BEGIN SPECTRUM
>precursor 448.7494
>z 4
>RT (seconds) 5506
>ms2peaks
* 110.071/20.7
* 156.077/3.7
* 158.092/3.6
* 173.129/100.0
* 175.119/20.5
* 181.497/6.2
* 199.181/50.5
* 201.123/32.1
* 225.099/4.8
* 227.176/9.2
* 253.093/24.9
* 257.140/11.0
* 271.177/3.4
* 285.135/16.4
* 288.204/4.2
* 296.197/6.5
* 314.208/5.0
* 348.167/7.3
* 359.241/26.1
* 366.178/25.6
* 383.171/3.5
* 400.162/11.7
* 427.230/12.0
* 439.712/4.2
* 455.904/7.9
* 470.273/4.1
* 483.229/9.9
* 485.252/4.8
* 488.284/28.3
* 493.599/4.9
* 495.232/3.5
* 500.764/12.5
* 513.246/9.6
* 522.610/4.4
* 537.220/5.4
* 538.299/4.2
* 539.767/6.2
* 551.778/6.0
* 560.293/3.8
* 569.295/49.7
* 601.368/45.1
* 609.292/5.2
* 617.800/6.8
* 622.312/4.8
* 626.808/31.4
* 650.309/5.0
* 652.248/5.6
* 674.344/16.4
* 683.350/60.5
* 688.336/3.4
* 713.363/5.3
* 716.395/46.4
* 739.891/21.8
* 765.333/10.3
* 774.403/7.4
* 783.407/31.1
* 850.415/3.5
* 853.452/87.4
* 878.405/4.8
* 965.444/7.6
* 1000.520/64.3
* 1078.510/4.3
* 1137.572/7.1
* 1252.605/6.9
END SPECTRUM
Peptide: LLSLLDHFHDLEALR - 99%
PTMs: none; Calculated monoisotopic mass: 1790.9679 Da; Error: +0.3 ppm; Backbone bonds with an ion: 13 of 14; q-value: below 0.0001; Order not fixed by the main ion series: none
Identified fragments: 110.071 immonium H, 158.092 y1-NH3, 173.129 int(LS-CO), 175.119 y1, 199.181 a2, 201.123 int(LS), 225.099 int(DH-CO), 227.176 b2, 253.093 int(DH), 257.140 int(HF-CO), 271.177 y2-NH3, 285.135 int(HF), 288.204 y2, 296.197 b3-H2O, 314.208 b3, 359.241 y3, 366.178 int(LDH), 400.162 int(DHF), 427.230 y7^2, 455.904 y11^3, 470.273 b8^2, 488.284 y4, 493.599 y12^3, 500.764 y8^2, 513.246 int(LDHF), 522.610 y13^3, 537.220 int(DHFH), 569.295 y9^2, 601.368 y5, 617.800 y10-H2O^2, 626.808 y10^2, 674.344 y11-H2O^2, 683.350 y11^2, 716.395 y6, 739.891 y12^2, 774.403 y13-H2O^2, 783.407 y13^2, 853.452 y7, 1000.520 y8, 1137.572 y9, 1252.605 y10

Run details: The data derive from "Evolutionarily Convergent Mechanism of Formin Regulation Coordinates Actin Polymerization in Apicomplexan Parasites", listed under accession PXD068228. Sample: Toxoplasma gondii ME49. Sample conditions: strain: ME49; extract: in-gel tryptic digest. Enzyme used for proteolysis: trypsin. Note that the instrument was Orbitrap Eclipse.